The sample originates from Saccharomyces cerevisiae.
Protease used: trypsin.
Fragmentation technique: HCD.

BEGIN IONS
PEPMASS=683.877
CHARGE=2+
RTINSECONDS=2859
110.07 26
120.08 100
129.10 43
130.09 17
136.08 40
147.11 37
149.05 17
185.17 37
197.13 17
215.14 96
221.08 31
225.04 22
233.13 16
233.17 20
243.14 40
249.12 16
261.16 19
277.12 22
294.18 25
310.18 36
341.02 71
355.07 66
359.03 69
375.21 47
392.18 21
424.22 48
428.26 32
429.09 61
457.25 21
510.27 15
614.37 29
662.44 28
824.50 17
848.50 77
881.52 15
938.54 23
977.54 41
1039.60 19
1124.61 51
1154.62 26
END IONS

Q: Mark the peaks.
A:
147.11 → y1
662.44 → y5
848.50 → y7
977.54 → y8
1124.61 → y9
243.14 → b2
129.10 → y1-H2O
130.09 → y1-NH3
215.14 → a2
120.08 → imm(F)

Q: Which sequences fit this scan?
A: EIFEGEVIFRK
Reliability: firm, 98%

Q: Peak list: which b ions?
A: b2.

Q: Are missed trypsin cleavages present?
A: 1, after R10.

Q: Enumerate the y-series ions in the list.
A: y1, y5, y7, y8 and y9.